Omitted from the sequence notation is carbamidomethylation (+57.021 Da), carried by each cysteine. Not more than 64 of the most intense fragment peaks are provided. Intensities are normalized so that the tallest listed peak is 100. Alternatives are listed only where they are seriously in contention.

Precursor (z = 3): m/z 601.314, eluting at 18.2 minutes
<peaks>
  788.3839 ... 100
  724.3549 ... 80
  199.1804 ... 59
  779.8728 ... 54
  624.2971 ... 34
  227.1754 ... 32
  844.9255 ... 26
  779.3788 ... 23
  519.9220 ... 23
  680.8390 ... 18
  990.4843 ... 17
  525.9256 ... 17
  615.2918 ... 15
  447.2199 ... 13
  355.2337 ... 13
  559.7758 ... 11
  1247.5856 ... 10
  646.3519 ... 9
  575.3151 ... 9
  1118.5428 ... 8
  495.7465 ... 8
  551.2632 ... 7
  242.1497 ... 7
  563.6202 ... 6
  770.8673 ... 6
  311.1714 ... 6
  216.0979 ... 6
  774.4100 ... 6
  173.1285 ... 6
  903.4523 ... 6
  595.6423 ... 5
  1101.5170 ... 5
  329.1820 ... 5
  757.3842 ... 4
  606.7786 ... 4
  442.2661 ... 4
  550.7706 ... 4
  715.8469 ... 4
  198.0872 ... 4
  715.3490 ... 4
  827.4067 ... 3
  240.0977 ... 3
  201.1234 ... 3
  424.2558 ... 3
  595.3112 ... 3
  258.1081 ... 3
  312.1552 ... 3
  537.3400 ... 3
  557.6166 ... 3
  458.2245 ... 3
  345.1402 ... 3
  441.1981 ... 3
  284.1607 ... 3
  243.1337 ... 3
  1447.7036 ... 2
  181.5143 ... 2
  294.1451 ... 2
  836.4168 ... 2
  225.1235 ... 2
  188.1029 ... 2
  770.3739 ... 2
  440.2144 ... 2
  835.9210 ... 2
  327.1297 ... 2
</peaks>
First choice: ILQSIEQSEQAKGNEK
Chance of being right: 99%
Lower-ranked matches: none in contention
Mods: none
Monoisotopic mass: 1800.9218 Da
Matched intensity: 92%
Backbone bonds with an ion: 12 of 15
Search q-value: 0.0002
Interpreted peaks: 173.1285 [int. SI-CO], 188.1029 [int. QS-CO], 198.0872 [int. QS-H2O], 199.1804 [a2+], 201.1234 [int. SI], 216.0979 [int. QS], 225.1235 [int. IE-H2O], 227.1754 [b2+], 240.0977 [int. EQ-H2O], 242.1497 [int. LQ], 243.1337 [int. IE], 258.1081 [int. EQ], 311.1714 [int. LQS-H2O], 327.1297 [int. EQS-H2O], 329.1820 [int. LQS], 345.1402 [int. EQS], 355.2337 [b3+], 424.2558 [b4-H2O+], 442.2661 [b4+], 447.2199 [y4+], 458.2245 [int. QSIE], 495.7465 [y9++], 525.9256 [y14+++], 537.3400 [b5-H2O+], 550.7706 [y10-H2O++], 551.2632 [y10-NH3++], 559.7758 [y10++], 563.6202 [y15+++], 575.3151 [y5+], 595.3112 [p-H2O+++], 595.6423 [p-NH3+++], 615.2918 [y11-H2O++], 624.2971 [y11++], 646.3519 [y6+], 680.8390 [y12++], 715.3490 [y13-H2O++], 715.8469 [y13-NH3++], 724.3549 [y13++], 757.3842 [y7-NH3+], 774.4100 [y7+], 779.3788 [y14-H2O++], 779.8728 [y14-NH3++], 788.3839 [y14++], 835.9210 [y15-H2O++], 836.4168 [y15-NH3++], 844.9255 [y15++], 903.4523 [y8+], 990.4843 [y9+], 1101.5170 [y10-NH3+], 1118.5428 [y10+], 1247.5856 [y11+], 1447.7036 [y13+]

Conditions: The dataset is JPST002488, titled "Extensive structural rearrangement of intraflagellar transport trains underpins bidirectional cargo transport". This one is from Chlamydomonas reinhardtii. Digestion was done with trypsin. Analysis was carried out on Orbitrap Eclipse.